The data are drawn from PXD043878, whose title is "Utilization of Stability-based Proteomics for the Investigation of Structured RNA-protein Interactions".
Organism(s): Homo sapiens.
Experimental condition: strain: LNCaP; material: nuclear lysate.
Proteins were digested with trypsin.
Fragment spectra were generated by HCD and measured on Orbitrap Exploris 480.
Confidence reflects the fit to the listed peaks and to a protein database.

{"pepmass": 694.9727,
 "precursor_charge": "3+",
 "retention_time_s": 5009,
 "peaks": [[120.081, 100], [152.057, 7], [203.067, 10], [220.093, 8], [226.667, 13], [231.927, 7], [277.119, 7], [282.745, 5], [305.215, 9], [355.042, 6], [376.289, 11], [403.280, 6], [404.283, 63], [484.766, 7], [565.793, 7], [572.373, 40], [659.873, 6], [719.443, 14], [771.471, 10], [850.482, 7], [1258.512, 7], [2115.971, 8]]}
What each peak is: {"120.081": "imm(F)", "203.067": "y2-NH3", "220.093": "y2", "277.119": "internal-FE", "305.215": "cleaved tag", "376.289": "a1", "404.283": "b1", "572.373": "b3", "719.443": "b4"}
Possible sequences: {"(+304.21)-VPAFEGDDGFC(+45.99)VFESN": "85%", "none of these": "15%"}
Modifications: a TMTpro tag on the N-terminus and methylthio (MMTS) blocking on C11 | Elemental formula: C86[13C]7H132N18[15N]2O30S2 | From protein: Elongation factor 1-gamma (EEF1G, P26641) | Species: Homo sapiens | Cleavage: one end was not made by the enzyme | Order not shown by the fragments: P2-A3, E5-E14, S15-N16